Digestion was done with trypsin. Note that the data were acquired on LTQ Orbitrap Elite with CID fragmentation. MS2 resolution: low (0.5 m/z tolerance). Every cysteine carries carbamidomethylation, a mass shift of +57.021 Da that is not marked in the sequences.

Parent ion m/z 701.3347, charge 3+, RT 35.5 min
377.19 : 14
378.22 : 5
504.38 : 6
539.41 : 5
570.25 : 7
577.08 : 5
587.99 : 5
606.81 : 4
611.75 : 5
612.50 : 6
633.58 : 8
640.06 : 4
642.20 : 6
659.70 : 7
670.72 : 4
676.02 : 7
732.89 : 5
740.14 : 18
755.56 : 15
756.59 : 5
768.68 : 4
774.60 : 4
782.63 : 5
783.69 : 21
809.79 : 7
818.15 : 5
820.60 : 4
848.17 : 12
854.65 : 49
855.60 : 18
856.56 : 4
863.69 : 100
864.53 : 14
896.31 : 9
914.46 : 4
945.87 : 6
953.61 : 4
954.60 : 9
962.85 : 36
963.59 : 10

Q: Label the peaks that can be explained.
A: {"377.19": "y3 +PTC", "848.17": "y14(2+)", "954.60": "y16(2+) +VL", "504.38": "b9(2+)", "676.02": "b12(2+) +SQQ", "740.14": "b13(2+) +Q", "783.69": "b14(2+) +S", "863.69": "b15(2+) +C", "962.85": "b17(2+) +PT", "854.65": "b15-H2O(2+)", "896.31": "y15-H2O(2+) or y15-NH3(2+)", "378.22": "y3 iso1"}

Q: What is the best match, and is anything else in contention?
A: GHVLFRPTVSQQQSCPTC 0.99

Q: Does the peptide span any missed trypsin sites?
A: There are none.